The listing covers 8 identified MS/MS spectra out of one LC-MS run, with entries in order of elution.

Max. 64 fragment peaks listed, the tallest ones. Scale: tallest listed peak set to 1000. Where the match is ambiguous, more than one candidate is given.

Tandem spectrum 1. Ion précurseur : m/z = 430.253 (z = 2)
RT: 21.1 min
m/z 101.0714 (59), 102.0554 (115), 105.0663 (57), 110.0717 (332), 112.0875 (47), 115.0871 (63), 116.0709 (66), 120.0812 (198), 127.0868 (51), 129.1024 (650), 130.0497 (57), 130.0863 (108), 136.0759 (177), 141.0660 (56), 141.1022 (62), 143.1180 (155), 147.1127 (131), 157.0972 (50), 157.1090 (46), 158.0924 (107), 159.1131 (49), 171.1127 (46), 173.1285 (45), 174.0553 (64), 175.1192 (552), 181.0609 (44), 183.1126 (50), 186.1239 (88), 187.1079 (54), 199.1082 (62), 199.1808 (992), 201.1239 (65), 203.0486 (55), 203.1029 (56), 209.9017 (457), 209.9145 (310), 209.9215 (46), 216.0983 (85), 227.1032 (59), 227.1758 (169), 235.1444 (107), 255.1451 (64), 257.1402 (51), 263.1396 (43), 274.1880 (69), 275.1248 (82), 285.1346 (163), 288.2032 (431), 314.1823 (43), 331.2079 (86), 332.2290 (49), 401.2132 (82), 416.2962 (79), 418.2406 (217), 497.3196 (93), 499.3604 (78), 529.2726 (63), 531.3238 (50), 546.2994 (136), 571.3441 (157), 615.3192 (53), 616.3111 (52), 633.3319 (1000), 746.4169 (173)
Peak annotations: y1+ at 175.1192, y2+ at 274.1880, y3+ at 331.2079, y4+ at 418.2406, y5+ at 546.2994, y6+ at 633.3319, y7+ at 746.4169, b2+ at 227.1758, y1-H2O+ at 157.1090, y1-NH3+ at 158.0924, y3-NH3+ at 314.1823, y4-NH3+ at 401.2132, y5-NH3+ at 529.2726, y6-H2O+ at 615.3192, y6-NH3+ at 616.3111, a2+ at 199.1808, GV-CO internal at 129.1024, GV internal at 157.0972, LS-CO internal at 173.1285, LS-H2O internal at 183.1126, LS internal at 201.1239, SQ internal at 216.0983, Q immonium at 101.0714, R-NH3 immonium at 112.0875
Ranking:
#1 LLSQSGVR (near certain)
Mods: none | Matched intensity: 52% | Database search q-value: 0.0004 | Observed mass: 858.491 Da | Stretches of unproven order: none

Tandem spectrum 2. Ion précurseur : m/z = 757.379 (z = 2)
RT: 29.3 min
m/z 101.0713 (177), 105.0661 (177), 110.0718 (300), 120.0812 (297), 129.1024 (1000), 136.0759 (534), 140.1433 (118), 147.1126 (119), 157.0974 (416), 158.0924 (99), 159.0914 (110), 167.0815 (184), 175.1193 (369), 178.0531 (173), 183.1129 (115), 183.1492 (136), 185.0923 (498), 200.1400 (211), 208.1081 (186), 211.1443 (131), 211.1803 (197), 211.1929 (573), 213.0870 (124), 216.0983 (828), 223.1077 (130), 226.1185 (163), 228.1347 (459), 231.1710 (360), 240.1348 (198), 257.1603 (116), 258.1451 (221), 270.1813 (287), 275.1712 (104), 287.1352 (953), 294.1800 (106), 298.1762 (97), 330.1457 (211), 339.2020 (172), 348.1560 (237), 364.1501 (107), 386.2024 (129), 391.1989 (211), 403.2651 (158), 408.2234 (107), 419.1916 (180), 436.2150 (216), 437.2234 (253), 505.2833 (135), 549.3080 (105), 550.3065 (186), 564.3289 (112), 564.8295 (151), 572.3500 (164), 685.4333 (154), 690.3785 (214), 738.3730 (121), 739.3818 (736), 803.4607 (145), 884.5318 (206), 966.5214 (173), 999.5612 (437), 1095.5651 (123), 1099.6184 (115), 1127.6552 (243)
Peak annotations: y1+ at 147.1126, y2+ at 275.1712, y3+ at 403.2651, y6+ at 690.3785, y7+ at 803.4607, y8+ at 966.5214, y9+ at 1095.5651, b2+ at 185.0923, b3+ at 348.1560, b4+ at 419.1916, y1-H2O+ at 129.1024, y2-H2O+ at 257.1603, y2-NH3+ at 258.1451, b2-H2O+ at 167.0815, b3-H2O+ at 330.1457, a2+ at 157.0974, a4+ at 391.1989, YAE internal at 364.1501, EKQ internal at 386.2024, Q immonium at 101.0713, Y immonium at 136.0759
Ranking:
#1 PSYAEYLSAEKQK (near certain)
Mods: none | Matched intensity: 33% | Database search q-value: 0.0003 | Observed mass: 1512.743 Da | Stretches of unproven order: P1-S2, S8-E10

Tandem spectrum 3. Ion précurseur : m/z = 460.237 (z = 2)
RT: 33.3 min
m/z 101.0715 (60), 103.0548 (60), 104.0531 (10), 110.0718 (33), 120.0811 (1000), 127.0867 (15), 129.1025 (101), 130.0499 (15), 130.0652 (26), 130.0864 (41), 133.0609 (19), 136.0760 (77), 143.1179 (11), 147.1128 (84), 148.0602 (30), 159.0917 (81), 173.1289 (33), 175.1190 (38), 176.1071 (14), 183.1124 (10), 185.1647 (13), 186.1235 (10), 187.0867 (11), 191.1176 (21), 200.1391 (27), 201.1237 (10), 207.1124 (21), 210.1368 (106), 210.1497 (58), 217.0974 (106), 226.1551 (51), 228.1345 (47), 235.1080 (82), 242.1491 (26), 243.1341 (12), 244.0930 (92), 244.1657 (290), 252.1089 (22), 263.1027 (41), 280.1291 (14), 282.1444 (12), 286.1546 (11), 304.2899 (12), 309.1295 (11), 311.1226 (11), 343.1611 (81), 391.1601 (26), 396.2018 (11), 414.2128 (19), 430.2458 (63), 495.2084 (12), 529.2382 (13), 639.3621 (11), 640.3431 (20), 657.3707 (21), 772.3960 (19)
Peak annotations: y1+ at 147.1128, y2+ at 244.1657, y3+ at 430.2458, y5+ at 657.3707, y6+ at 772.3960, b2+ at 263.1027, b3+ at 391.1601, y1-H2O+ at 129.1025, y1-NH3+ at 130.0864, y2-H2O+ at 226.1551, y5-NH3+ at 640.3431, a2+ at 235.1080, QV-CO internal at 200.1391, QV internal at 228.1345, DQ internal at 244.0930, VW internal at 286.1546, DQV internal at 343.1611, QVW internal at 414.2128, DQVW internal at 529.2382, Q immonium at 101.0715, F immonium at 120.0811, W immonium at 159.0917
Ranking:
#1 FDQVWPK (near certain)
Mods: none | Matched intensity: 72% | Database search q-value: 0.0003 | Observed mass: 918.459 Da | Stretches of unproven order: none

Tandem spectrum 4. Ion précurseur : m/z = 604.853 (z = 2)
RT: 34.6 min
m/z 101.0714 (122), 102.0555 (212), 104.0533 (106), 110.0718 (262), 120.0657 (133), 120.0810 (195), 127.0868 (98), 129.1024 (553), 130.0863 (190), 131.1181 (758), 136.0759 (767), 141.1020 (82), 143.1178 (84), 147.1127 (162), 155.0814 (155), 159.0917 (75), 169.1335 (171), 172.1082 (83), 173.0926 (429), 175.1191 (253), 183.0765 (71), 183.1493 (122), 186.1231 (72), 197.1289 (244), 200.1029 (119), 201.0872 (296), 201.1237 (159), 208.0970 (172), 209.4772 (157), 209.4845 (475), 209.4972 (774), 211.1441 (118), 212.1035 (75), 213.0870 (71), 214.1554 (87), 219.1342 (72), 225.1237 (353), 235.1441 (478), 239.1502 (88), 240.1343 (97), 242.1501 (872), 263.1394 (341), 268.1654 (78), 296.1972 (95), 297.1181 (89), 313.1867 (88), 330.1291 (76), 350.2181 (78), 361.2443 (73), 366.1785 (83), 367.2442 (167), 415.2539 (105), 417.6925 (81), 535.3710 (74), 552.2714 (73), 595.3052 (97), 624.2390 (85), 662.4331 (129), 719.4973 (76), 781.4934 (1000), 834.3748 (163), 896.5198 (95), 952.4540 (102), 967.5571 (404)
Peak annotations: y1+ at 120.0657, y2+ at 219.1342, y4+ at 415.2539, y7+ at 781.4934, y8+ at 896.5198, y9+ at 967.5571, b2+ at 242.1501, b3+ at 313.1867, y1-H2O+ at 102.0555, y2-H2O+ at 201.1237, b2-NH3+ at 225.1237, a2+ at 214.1554, PVV internal at 296.1972, PLR internal at 367.2442, PLRPVV internal at 662.4331, Q immonium at 101.0714
Ranking:
#1 LQADPLRPVVT (near certain)
Mods: none | Matched intensity: 30% | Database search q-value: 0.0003 | Observed mass: 1207.691 Da | Stretches of unproven order: L1-Q2, P5-R7, P8-V9

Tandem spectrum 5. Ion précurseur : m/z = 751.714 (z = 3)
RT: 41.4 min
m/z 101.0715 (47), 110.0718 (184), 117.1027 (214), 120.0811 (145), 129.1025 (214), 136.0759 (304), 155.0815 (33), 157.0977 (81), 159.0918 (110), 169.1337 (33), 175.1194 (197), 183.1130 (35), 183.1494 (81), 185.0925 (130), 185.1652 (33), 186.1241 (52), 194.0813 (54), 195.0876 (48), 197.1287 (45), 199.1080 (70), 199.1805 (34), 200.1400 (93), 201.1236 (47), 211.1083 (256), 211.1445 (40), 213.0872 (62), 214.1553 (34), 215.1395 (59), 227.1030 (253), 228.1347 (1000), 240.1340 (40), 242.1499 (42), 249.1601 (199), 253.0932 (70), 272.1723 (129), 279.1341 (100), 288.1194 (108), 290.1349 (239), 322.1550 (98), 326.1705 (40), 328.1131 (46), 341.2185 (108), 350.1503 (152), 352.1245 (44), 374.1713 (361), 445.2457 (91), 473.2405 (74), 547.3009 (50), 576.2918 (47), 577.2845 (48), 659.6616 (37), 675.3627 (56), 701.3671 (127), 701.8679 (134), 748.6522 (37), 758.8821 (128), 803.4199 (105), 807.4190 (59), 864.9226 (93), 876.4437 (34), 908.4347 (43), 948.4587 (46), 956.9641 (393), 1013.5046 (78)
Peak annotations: y1+ at 175.1194, y4+ at 547.3009, y11++ at 701.3671, y12++ at 758.8821, y14++ at 864.9226, y15++ at 908.4347, y16++ at 956.9641, y17++ at 1013.5046, b2+ at 228.1347, b3+ at 341.2185, b2-NH3+ at 211.1083, a2+ at 200.1400, PDD internal at 328.1131, Q immonium at 101.0715, y11++ isotope at 701.8679
Ranking:
#1 VQLPSPDDIAQERQEMQLR (very likely)
Mods: none | Matched intensity: 38% | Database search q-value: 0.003 | Observed mass: 2252.120 Da | Stretches of unproven order: V1-Q2, P6-D7, I9-E15, M16-L18

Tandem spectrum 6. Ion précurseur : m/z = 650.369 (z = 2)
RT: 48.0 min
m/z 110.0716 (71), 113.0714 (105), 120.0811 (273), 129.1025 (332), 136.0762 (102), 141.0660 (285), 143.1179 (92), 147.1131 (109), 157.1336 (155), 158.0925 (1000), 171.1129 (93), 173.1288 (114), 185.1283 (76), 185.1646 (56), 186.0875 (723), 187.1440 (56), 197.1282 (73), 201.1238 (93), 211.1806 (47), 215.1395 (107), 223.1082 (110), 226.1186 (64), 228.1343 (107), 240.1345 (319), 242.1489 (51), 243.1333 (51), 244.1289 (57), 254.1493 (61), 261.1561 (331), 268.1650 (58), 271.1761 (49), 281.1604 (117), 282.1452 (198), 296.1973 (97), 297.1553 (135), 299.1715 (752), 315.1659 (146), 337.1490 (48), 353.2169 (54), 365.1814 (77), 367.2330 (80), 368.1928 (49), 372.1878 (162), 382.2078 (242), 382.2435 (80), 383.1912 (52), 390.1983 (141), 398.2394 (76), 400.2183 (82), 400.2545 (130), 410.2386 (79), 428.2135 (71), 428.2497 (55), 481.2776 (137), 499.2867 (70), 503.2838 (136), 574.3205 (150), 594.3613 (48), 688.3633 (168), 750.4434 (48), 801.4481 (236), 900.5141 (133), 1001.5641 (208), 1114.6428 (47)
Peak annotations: y1+ at 147.1131, y2+ at 261.1561, y3+ at 390.1983, y4+ at 503.2838, y5+ at 574.3205, y6+ at 688.3633, y7+ at 801.4481, y8+ at 900.5141, y9+ at 1001.5641, y10+ at 1114.6428, b2+ at 186.0875, b3+ at 299.1715, b4+ at 400.2183, b5+ at 499.2867, y1-H2O+ at 129.1025, y2-NH3+ at 244.1289, y3-H2O+ at 372.1878, b3-H2O+ at 281.1604, b3-NH3+ at 282.1452, b4-H2O+ at 382.2078, b4-NH3+ at 383.1912, b5-H2O+ at 481.2776, b6-H2O+ at 594.3613, a2+ at 158.0925, a3+ at 271.1761, AL-CO internal at 157.1336, TV-CO internal at 173.1288, AL internal at 185.1283, LT-CO internal at 187.1440, LT-H2O internal at 197.1282, TV internal at 201.1238, LT internal at 215.1395, LN internal at 228.1343, LE internal at 243.1333, VLNA internal at 398.2394, NALE internal at 428.2135, TVLN internal at 428.2497
Ranking:
#1 NALTVLNALENK (near certain)
Mods: none | Matched intensity: 70% | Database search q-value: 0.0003 | Observed mass: 1298.723 Da | Stretches of unproven order: N1-A2

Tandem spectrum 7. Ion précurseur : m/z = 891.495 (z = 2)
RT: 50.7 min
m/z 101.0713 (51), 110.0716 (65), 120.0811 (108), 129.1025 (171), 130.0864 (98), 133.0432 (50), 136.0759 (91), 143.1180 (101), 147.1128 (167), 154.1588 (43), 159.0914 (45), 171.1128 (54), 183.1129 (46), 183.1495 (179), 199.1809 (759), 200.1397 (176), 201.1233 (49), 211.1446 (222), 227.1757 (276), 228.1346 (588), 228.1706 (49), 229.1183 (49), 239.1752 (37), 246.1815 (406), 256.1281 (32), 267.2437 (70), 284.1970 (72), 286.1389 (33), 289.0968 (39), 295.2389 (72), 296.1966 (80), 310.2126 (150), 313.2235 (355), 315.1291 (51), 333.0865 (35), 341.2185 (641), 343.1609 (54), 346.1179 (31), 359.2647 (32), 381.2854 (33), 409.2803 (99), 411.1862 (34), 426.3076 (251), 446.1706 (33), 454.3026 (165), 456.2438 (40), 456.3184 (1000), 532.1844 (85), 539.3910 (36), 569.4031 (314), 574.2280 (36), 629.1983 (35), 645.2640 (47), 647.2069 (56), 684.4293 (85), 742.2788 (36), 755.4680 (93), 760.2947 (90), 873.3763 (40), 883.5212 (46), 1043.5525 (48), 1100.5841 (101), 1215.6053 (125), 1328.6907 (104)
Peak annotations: y1+ at 147.1128, y2+ at 246.1815, y3+ at 359.2647, y4+ at 456.3184, y5+ at 569.4031, y6+ at 684.4293, y7+ at 755.4680, y8+ at 883.5212, y9+ at 1043.5525, y10+ at 1100.5841, y11+ at 1215.6053, y12+ at 1328.6907, b2+ at 227.1757, b3+ at 284.1970, b4+ at 341.2185, b5+ at 454.3026, y1-H2O+ at 129.1025, y1-NH3+ at 130.0864, y2-H2O+ at 228.1706, a2+ at 199.1809, a4+ at 313.2235, a5+ at 426.3076, IG-CO internal at 143.1180, IG internal at 171.1128, LP-CO internal at 183.1495, LD-CO internal at 201.1233, LP internal at 211.1446, IGG internal at 228.1346, LD internal at 229.1183, LDG internal at 286.1389, C(+57.02)Q internal at 289.0968, PIV internal at 310.2126, QAD internal at 315.1291, DGC(+57.02) internal at 333.0865, GC(+57.02)Q internal at 346.1179, LDGC(+57.02) internal at 446.1706, Q immonium at 101.0713, C(cam) immonium at 133.0432
Ranking:
#1 LIGGILDGC(+57.02)QADLPIVK (near certain)
Mods: carbamidomethylation on C9 | Matched intensity: 82% | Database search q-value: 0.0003 | Observed mass: 1780.975 Da | Stretches of unproven order: none

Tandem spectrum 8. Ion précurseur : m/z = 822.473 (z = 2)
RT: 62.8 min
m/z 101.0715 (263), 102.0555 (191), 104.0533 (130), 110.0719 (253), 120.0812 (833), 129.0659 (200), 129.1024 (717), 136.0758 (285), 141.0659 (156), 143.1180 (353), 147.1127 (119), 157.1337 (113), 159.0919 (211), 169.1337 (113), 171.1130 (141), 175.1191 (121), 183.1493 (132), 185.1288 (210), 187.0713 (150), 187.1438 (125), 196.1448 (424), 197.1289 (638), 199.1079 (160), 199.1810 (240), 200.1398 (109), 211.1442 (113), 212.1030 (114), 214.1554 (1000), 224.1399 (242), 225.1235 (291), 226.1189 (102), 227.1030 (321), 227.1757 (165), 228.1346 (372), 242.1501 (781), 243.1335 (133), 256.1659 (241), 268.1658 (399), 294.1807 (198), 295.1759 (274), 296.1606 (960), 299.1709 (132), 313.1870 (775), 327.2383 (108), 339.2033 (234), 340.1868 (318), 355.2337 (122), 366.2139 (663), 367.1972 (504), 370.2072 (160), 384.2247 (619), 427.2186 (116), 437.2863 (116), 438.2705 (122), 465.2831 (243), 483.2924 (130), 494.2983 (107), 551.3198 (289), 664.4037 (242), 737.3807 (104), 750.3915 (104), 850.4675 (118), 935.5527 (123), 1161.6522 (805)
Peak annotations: y1+ at 147.1127, y2+ at 294.1807, y4+ at 494.2983, y5+ at 551.3198, y6+ at 664.4037, y9+ at 935.5527, y11+ at 1161.6522, b2+ at 242.1501, b3+ at 313.1870, b4+ at 384.2247, b5+ at 483.2924, y1-H2O+ at 129.1024, b2-H2O+ at 224.1399, b2-NH3+ at 225.1235, b3-H2O+ at 295.1759, b3-NH3+ at 296.1606, b4-H2O+ at 366.2139, b4-NH3+ at 367.1972, b5-H2O+ at 465.2831, a1+ at 101.0715, a2+ at 214.1554, AV-CO internal at 143.1180, LA-CO internal at 157.1337, VP-CO internal at 169.1337, AV internal at 171.1130, LA internal at 185.1288, VP internal at 197.1289, PE-CO internal at 199.1079, PE internal at 227.1030, EL internal at 243.1335, LAA internal at 256.1659, AVP internal at 268.1658, AAVP internal at 339.2033, PEL internal at 340.1868, LAAV internal at 355.2337, PELS internal at 427.2186, E immonium at 102.0555, F immonium at 120.0812
Ranking:
#1 QLAAVPELSALGSLFK (near certain)
Mods: none | Matched intensity: 76% | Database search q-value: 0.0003 | Observed mass: 1642.931 Da | Stretches of unproven order: Q1-L2, P6-E7, L8-A10, S13-L14

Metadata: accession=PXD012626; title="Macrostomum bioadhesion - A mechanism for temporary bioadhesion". Taxon: Macrostomum lignano. Experimental condition: strain: DV1. Proteolytic enzyme: trypsin. MS/MS on Q Exactive, fragmentation by HCD.